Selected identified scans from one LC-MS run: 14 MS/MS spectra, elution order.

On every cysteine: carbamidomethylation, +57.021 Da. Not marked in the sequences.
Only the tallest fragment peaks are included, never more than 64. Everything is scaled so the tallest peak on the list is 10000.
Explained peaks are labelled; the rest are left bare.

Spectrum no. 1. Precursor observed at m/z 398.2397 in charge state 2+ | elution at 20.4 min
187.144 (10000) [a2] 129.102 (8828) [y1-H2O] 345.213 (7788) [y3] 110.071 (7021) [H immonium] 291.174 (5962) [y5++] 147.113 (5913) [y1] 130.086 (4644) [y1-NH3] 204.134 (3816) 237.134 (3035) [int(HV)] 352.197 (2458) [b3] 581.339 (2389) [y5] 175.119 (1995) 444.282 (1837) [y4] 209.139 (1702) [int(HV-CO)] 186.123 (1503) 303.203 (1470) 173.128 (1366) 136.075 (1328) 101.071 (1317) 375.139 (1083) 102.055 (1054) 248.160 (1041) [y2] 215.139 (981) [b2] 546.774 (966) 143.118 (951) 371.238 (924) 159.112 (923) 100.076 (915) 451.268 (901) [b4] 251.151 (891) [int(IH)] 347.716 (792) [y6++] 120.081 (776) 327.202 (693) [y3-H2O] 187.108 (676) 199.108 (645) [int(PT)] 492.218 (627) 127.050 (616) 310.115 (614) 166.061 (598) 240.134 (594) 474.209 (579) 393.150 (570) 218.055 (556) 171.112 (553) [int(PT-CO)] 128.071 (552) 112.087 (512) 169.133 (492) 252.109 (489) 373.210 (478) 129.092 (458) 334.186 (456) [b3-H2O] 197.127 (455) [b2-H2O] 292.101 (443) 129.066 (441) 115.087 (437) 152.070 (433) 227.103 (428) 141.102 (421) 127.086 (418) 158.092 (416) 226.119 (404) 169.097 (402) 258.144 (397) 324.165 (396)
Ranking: {"TIHVPTK": "99%"}
Mods: none; Explained intensity: 67%; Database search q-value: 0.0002

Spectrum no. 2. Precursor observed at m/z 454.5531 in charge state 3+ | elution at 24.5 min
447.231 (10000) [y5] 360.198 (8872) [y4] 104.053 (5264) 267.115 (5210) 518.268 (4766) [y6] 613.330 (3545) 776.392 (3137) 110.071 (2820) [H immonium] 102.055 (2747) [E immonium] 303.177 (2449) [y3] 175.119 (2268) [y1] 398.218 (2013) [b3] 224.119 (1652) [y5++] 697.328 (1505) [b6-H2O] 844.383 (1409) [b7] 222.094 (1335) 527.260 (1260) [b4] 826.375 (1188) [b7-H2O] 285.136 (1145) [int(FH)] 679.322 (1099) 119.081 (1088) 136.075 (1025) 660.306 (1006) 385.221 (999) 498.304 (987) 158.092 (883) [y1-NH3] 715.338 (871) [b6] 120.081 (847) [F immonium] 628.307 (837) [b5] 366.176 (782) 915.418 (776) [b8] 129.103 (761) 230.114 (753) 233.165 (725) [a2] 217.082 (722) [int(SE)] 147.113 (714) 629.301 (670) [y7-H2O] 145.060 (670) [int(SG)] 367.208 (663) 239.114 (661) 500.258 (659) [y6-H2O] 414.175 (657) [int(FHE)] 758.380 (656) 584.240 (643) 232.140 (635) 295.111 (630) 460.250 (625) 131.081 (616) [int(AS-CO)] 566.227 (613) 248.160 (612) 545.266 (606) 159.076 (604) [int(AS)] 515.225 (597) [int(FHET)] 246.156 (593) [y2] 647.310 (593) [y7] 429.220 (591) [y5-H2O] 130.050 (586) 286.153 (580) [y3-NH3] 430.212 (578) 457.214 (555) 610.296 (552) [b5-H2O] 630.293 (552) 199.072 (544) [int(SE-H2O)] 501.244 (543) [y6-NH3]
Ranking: {"LFHETSEASGGAR": "99%"}
Mods: none; Explained intensity: 62%; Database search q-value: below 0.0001
Probable co-eluting peptide: MYDIHTK, 2+, precursor 454.22. Ions: y1 147.113, y2 248.160, b2 295.111, y3 385.221, y4 498.304, y5 613.330, y6 776.392

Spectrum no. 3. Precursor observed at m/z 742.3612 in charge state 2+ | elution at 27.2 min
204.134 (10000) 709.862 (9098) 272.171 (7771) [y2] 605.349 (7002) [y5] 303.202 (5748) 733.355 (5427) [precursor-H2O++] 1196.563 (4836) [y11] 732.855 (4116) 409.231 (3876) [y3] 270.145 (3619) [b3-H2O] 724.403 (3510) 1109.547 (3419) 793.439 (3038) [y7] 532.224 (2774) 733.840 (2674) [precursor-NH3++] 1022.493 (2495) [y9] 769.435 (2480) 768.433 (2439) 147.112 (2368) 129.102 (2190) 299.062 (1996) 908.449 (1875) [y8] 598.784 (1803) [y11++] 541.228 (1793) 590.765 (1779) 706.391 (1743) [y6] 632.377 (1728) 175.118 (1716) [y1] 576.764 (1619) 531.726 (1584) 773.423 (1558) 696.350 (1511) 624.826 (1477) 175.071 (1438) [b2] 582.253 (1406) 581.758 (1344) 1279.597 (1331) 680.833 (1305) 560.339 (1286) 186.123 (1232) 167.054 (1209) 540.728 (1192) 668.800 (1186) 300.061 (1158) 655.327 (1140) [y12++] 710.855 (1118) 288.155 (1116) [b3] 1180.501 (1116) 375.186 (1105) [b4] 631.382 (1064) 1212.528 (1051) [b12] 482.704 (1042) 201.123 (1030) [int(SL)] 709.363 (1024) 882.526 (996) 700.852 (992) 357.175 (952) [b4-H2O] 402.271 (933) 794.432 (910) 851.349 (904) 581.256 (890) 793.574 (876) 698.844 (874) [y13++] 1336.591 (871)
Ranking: {"SSLSSNDSTPVHPR": "99%"}
Mods: none; Explained intensity: 39%; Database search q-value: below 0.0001
Probable co-eluting peptide: M(ox)SGGDHIHAGTVVGK, 2+, precursor 741.36. Ions: y1 147.112, y2 204.134, y3 303.202, y4 402.271, y6 560.339, y8 768.433, b8 851.349

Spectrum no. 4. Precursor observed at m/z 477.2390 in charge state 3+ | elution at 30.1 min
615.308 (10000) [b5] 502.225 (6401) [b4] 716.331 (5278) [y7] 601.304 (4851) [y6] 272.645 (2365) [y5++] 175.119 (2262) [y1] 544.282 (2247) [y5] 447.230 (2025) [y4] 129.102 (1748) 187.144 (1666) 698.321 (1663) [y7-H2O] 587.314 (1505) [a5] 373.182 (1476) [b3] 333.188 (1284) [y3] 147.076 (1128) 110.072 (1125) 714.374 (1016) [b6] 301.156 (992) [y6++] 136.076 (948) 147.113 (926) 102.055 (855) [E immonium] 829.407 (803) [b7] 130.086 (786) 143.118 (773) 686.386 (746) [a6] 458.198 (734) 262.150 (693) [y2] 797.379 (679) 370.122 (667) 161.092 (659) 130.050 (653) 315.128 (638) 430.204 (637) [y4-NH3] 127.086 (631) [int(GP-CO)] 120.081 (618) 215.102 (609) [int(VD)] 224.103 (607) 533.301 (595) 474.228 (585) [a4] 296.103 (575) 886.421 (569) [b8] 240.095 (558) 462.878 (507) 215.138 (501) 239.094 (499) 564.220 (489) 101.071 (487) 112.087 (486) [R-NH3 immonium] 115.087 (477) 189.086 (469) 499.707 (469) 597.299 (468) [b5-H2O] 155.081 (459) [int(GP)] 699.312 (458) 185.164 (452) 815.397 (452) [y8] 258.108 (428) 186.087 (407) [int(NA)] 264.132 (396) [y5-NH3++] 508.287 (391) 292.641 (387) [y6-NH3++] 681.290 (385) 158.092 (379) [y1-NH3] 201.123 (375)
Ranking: {"RTDELVDGPNASR": "99%"}
Mods: none; Explained intensity: 70%; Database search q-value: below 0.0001

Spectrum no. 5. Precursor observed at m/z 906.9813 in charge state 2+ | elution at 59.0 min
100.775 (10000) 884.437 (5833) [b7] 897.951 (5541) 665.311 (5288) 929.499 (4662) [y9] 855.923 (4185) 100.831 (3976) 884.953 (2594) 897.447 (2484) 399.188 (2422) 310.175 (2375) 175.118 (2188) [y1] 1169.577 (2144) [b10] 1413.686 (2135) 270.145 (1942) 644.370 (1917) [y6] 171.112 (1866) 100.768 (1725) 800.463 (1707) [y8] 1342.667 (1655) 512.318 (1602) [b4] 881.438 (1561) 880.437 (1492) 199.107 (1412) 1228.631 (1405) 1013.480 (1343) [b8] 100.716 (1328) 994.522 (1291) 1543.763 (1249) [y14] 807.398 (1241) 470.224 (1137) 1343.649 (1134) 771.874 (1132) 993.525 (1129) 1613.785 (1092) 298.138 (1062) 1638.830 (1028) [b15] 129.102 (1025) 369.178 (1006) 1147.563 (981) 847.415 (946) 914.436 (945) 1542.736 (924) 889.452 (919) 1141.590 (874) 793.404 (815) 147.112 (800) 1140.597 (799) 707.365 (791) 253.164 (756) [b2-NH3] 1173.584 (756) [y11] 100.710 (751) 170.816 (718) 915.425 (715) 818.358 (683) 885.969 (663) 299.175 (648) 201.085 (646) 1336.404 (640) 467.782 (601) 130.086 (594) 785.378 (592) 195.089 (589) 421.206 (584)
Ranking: {"IRLEQEDEGVPSTAIR": "90%"}
Mods: none; Explained intensity: 23%; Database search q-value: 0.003

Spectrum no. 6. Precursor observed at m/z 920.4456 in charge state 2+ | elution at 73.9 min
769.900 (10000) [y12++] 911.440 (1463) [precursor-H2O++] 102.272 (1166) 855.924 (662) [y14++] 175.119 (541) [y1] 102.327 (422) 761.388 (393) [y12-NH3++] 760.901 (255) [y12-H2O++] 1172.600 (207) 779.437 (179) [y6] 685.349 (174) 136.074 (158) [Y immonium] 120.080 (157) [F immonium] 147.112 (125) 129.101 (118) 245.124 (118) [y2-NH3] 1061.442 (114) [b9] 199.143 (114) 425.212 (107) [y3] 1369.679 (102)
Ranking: {"EGDPTFREELIQYSR": "90%"}
Mods: none; Explained intensity: 85%; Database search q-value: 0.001

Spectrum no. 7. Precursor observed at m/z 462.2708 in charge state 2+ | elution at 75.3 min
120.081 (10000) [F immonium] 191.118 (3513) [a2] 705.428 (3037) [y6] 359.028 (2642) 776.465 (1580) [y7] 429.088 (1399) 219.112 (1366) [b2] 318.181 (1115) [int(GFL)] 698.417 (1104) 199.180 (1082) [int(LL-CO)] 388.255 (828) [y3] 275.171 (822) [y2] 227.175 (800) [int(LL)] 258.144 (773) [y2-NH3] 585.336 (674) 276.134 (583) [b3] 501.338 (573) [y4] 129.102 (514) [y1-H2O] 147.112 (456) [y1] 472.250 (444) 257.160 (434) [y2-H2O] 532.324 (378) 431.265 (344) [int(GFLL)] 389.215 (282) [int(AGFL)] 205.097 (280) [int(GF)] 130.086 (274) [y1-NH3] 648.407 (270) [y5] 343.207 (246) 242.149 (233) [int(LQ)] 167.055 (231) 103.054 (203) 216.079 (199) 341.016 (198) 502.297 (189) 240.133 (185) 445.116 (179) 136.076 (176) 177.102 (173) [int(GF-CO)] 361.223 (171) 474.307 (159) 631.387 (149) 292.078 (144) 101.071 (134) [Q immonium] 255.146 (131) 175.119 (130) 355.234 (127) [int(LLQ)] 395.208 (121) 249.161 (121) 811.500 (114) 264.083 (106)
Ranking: {"FAGFLLQK": "99%"}
Mods: none; Explained intensity: 75%; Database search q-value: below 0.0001

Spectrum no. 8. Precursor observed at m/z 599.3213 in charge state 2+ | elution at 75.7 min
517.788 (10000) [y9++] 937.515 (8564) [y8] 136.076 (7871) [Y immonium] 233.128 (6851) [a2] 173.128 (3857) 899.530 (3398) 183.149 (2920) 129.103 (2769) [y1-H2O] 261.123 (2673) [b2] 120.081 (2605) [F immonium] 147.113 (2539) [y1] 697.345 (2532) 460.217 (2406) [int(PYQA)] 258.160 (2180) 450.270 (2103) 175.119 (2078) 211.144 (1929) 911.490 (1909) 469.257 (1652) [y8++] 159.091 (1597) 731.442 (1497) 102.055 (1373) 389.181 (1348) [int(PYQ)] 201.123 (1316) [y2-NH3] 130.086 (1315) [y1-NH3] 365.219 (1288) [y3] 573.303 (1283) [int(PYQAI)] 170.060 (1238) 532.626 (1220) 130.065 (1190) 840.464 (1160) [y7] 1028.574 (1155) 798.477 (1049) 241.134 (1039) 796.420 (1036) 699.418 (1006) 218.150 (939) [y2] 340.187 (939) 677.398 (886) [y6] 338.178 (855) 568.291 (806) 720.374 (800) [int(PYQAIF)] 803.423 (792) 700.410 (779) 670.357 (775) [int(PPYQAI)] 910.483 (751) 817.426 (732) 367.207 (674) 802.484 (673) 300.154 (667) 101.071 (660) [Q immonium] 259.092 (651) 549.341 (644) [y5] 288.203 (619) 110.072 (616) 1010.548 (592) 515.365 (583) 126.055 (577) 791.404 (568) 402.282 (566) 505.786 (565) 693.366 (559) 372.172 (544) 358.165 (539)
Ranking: {"YPPYQAIFAK": "99%"}
Mods: none; Explained intensity: 54%; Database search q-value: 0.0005

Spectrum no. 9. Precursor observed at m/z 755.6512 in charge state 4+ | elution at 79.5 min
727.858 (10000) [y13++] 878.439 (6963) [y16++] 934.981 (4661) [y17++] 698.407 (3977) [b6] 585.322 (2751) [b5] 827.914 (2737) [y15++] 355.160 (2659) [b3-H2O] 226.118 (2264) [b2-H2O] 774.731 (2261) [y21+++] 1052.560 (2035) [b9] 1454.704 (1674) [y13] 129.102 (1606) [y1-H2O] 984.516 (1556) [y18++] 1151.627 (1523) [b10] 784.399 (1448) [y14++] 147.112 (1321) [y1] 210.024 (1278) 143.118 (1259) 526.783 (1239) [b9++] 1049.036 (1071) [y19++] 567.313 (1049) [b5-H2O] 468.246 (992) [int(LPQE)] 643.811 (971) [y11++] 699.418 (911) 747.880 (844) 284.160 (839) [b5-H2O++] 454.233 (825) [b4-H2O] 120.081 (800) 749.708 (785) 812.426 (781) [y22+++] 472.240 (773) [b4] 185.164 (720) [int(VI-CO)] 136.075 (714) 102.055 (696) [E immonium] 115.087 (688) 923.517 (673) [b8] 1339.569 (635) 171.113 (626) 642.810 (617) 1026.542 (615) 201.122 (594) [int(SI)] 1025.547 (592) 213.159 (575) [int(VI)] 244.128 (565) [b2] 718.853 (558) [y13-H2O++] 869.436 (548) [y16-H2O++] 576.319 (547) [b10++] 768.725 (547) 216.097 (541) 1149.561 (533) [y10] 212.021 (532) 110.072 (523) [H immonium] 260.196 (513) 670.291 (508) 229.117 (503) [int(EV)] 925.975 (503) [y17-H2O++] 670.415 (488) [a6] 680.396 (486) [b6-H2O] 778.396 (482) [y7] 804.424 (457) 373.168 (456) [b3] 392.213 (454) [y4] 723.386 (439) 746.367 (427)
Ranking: {"DKEVILPQEVITSIPAHEEIKEEASSK": "99%"}
Mods: none; Explained intensity: 83%; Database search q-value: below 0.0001

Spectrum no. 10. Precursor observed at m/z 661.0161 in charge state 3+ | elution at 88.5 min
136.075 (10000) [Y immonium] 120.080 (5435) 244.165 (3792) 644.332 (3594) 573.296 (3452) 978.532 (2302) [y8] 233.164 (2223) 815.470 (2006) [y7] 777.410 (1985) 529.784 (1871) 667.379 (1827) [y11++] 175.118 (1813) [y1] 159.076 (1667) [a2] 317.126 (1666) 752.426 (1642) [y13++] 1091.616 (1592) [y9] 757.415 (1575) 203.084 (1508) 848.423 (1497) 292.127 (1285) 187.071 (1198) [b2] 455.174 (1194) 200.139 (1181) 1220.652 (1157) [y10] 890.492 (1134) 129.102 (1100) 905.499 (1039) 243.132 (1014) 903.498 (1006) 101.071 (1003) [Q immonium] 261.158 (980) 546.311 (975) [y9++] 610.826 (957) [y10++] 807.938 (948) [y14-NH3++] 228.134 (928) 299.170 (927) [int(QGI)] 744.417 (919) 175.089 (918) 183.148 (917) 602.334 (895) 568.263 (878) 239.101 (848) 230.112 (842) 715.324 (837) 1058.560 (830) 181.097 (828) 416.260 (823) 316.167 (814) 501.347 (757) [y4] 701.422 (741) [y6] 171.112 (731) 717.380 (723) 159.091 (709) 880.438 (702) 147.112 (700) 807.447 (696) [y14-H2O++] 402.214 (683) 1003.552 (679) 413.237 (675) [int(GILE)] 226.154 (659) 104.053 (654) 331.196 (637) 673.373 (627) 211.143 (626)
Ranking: {"DAYQGILELYNAEVVKR": "99%"}
Mods: none; Explained intensity: 36%; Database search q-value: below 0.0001

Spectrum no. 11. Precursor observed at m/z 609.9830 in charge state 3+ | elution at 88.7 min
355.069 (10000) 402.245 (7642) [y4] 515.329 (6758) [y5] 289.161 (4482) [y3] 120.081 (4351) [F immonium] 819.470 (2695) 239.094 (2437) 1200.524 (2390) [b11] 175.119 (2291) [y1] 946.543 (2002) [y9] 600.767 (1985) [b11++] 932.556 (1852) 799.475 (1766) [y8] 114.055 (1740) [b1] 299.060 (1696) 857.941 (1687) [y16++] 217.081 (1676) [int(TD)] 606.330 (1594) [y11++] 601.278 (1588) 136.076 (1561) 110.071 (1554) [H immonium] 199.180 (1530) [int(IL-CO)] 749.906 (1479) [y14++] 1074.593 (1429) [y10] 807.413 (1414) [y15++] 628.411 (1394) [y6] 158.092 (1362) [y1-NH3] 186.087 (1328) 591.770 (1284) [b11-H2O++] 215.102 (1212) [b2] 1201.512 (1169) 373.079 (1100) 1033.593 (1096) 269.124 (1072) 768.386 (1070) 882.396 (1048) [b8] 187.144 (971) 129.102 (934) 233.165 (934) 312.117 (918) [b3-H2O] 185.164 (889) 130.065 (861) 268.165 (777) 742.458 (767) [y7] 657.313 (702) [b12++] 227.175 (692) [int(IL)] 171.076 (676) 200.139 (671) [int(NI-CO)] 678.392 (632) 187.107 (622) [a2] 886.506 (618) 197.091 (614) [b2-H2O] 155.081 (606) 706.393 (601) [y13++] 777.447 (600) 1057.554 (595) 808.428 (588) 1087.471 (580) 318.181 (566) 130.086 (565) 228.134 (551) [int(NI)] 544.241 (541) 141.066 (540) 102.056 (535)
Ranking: {"(ac)-ATDSSLHQFGNILLGGR": "99%"}
Mods: acetylation on the N-terminus; Explained intensity: 59%; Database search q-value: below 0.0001

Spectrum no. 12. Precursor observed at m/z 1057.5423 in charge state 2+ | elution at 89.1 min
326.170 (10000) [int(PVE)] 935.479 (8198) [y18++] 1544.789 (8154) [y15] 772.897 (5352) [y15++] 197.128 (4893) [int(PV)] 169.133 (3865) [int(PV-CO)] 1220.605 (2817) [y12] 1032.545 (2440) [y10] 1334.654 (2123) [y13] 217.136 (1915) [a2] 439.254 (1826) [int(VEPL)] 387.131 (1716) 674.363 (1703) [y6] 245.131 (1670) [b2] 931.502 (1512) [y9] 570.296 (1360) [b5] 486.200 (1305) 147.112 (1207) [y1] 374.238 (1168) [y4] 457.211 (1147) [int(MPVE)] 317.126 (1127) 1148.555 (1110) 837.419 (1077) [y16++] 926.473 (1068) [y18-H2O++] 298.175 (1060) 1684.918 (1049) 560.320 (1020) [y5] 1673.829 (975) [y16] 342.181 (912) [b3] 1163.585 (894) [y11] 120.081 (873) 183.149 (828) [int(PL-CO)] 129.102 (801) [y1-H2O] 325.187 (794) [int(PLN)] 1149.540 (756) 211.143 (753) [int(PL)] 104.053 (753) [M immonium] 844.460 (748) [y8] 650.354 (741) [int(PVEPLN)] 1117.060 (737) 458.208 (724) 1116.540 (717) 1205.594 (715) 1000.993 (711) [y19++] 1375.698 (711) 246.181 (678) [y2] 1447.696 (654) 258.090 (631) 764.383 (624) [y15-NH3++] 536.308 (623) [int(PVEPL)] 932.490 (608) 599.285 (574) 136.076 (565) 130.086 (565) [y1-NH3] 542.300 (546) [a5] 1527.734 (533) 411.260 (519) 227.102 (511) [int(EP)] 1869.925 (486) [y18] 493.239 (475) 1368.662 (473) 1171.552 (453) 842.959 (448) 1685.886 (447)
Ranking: {"IMPVEPLNGMTSAVNWGAVK": "99%"}
Mods: none; Explained intensity: 80%; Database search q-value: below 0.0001

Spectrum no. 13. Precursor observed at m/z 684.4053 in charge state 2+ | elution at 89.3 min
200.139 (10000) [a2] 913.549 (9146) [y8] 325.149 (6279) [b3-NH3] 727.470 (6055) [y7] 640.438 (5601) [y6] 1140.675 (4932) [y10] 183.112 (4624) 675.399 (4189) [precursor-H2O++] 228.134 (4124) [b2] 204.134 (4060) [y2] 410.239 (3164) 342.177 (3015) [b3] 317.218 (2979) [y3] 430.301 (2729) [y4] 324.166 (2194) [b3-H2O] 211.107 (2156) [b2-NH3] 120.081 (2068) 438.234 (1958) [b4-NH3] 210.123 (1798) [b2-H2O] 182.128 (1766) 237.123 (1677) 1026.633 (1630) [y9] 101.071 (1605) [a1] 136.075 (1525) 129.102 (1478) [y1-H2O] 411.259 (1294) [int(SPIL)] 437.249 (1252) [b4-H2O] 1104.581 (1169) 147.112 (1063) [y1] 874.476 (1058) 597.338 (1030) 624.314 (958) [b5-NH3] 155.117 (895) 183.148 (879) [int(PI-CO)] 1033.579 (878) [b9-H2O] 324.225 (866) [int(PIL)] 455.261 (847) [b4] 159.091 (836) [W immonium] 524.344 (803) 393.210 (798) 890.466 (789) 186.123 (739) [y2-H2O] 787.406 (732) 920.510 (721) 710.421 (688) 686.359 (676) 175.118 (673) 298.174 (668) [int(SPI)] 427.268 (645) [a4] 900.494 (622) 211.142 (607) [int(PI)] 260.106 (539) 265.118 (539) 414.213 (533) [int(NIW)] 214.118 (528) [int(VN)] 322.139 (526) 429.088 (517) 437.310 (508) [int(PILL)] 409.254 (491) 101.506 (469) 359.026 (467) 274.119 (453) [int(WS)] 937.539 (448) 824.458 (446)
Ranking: {"QVNIWSPILLGK": "99%"}
Mods: none; Explained intensity: 75%; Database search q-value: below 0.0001

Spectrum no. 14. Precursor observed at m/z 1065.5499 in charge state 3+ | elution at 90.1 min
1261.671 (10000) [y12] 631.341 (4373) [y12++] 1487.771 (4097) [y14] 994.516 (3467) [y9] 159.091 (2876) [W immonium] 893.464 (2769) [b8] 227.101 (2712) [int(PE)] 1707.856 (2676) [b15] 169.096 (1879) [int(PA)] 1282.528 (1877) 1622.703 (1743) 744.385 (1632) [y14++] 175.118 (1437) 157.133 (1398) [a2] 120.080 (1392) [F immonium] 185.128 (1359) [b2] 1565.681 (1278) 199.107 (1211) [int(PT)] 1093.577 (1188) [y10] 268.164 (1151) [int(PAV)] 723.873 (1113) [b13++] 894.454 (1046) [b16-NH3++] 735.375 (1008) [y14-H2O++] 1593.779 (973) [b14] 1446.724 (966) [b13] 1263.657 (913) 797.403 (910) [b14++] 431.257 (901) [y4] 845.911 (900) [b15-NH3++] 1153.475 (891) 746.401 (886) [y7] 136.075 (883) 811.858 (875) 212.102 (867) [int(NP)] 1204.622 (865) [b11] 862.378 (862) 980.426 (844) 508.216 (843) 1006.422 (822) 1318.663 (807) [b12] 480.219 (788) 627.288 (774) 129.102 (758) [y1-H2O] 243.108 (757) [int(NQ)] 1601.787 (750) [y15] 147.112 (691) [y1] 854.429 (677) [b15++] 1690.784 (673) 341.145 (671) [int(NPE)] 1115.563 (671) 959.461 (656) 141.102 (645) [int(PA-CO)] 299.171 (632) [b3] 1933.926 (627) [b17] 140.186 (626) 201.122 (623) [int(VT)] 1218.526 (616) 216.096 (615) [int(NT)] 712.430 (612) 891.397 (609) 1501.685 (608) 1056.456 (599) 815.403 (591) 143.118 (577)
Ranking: {"AINTGWLHPTINQFNPEPAVTFDTVANVK": "90%"}
Mods: none; Explained intensity: 74%; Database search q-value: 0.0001
Probable co-eluting peptide: YGWTGPSVEFDTYFSM(ox)AR, 2+, precursor 1065.47. Ions: y1 175.118, y4 480.219, b4 508.216, y5 627.288, y7 891.397, y8 1006.422, y10 1282.528, y13 1565.681, y14 1622.703

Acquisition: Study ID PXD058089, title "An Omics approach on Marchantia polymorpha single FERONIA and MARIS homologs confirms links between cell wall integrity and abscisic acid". Organism of origin: Marchantia polymorpha. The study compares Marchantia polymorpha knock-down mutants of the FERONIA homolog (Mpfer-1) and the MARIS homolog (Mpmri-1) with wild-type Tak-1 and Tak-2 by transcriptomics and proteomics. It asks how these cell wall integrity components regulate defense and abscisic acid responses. The sample: run type: fraction series; material: thallus with rhizoids; pooled conditions: Tak-1, Tak-2, Mpfer-1, Mpmri-1; extract: strong cation exchange fractionation; fraction: SCX fraction 8. Cleaved with trypsin. Measured on Q Exactive Plus (HCD).